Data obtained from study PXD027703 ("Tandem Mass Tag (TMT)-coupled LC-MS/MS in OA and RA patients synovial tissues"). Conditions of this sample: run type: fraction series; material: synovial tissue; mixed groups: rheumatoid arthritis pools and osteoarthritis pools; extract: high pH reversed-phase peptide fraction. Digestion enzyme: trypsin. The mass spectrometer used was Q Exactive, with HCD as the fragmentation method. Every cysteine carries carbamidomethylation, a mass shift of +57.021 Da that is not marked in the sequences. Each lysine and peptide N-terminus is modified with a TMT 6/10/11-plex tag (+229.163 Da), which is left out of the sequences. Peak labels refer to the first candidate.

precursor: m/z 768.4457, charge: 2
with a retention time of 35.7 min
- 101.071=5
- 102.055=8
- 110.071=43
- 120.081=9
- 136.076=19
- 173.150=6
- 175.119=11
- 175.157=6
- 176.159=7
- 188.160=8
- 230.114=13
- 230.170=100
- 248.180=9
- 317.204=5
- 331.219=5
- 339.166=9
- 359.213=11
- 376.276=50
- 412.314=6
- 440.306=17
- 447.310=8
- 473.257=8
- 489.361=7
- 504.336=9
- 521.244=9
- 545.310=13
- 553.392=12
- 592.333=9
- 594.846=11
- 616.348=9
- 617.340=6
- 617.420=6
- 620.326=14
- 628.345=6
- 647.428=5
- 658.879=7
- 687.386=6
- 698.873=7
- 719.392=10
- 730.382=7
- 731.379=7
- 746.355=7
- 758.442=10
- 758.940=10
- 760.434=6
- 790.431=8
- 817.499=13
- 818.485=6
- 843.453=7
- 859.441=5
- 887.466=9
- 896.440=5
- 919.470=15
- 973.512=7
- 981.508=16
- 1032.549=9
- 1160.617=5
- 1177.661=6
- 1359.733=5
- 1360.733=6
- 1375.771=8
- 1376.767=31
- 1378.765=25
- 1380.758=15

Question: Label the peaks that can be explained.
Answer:
  101.071 Q immonium
  102.055 E immonium
  120.081 F immonium
  230.170 cleaved tag
  331.219 a1
  359.213 b1
  376.276 y1
  473.257 b2
  504.336 y2
  592.333 a3
  617.420 y3
  620.326 b3
  719.392 b4
  790.431 b5
  817.499 y5
  919.470 b6
  1032.549 b7
  1160.617 b8

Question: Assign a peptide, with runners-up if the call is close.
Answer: ENFVAEIQK, high, 99%
Likely also present: SVEAAAELSAK (2+), giving y2 447.310, b3 545.310, b4 616.348, y4 647.428, b5 687.386, b7 887.466